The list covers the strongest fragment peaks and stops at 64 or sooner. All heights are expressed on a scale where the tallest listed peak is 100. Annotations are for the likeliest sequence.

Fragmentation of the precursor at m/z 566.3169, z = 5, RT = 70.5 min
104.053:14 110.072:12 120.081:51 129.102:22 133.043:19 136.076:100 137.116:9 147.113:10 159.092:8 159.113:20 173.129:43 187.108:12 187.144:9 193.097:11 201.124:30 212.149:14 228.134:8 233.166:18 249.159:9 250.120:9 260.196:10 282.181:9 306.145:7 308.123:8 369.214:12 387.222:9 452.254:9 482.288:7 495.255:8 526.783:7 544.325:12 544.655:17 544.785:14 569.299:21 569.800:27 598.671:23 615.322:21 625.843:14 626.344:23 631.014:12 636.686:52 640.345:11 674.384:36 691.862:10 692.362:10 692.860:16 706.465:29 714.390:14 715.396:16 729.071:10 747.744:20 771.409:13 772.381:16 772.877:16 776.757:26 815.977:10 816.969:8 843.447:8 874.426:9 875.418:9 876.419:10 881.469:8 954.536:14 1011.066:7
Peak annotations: {"147.11": "y1+", "260.20": "y2+", "706.47": "y6+", "815.98": "y14++", "544.33": "y14+++", "598.67": "y15+++", "954.54": "y16++", "636.69": "y16+++", "1011.07": "y17++", "674.38": "y17+++", "747.74": "y19+++", "776.76": "y20+++", "843.45": "y22+++", "201.12": "b2+", "387.22": "b4+", "129.10": "y1-H2O+", "282.18": "b3-H2O+", "369.21": "b4-H2O+", "482.29": "b5-H2O+", "626.34": "b7-H2O+", "173.13": "a2+", "159.11": "internal-SV-CO", "187.11": "internal-SV", "228.13": "internal-IN", "308.12": "internal-SGY", "110.07": "Imm-H", "136.08": "Imm-Y", "544.66": "y14+++ M+1"}
Suggested sequence: LSVSLSGYINYLDRNNPSKPLHVIK
Match probability: 99%
Other contenders: -
Theoretical neutral mass: 2826.5392 Da
Explained intensity: 55%
Protein's organism: Homo sapiens
Order taken from the database: L1-S2, G7-Y8, L12-K19, P20-V23

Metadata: Sampled organism(s): Homo sapiens. Sample conditions: strain: Jurkat; extract: K-GG peptide immunoprecipitation; method: SILAC triple labelling (light/medium/heavy), basic reversed-phase fractionation; fraction: basic reversed-phase fraction 2. Peptides were fragmented with HCD.